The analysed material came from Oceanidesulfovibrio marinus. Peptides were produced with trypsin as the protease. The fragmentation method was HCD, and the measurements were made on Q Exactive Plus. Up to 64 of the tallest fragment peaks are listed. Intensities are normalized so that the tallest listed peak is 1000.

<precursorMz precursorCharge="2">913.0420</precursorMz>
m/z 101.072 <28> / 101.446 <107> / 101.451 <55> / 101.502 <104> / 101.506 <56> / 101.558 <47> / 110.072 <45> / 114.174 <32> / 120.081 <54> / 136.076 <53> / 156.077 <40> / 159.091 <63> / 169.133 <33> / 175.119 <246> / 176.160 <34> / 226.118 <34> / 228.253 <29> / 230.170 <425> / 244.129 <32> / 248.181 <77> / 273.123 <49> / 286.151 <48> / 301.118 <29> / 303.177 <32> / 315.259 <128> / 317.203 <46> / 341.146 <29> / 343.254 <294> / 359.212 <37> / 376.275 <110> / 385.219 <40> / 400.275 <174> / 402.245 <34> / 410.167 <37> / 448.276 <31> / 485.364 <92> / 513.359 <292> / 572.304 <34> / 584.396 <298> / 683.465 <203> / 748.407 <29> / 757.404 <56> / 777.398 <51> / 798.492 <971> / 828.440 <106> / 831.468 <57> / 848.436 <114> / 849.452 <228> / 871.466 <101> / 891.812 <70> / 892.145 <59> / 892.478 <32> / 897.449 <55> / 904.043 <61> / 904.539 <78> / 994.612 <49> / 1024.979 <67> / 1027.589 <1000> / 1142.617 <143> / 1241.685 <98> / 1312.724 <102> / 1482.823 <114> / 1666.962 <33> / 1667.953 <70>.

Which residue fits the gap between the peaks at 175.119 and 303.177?
That is a gap of 128.058, so it matches glutamine (Q) (residue mass 128.059).

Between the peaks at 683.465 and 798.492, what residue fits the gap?
The gap amounts to 115.027; the matching residue is aspartate (D) at residue mass 115.027.

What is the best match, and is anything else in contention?
(+229.16)-LGLAVDPVSTQIVQR
Reliability: firm

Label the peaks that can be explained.
Q immonium 101.072, y1 175.119, whole tag 230.170, y2-NH3 286.151, y2 303.177, a1 315.259, b1 343.254, y3-NH3 385.219, b2 400.275, y3 402.245, a3 485.364, b3 513.359, b4 584.396, b5 683.465, b6 798.492, y7 831.468, p-H2O 2+ 904.043, p-H2O 2+ isotope 904.539, b8 994.612, y9 1027.589, y10 1142.617, y11 1241.685, y12 1312.724, y14 1482.823

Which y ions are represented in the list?
y1, y2, y3, y7, y9, y10, y11, y12 and y14.

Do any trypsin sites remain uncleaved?
No.

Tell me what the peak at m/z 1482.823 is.
At m/z 1482.823: y14, corresponding to the last 14 residues (GLAVDPVSTQIVQR), charge 1+.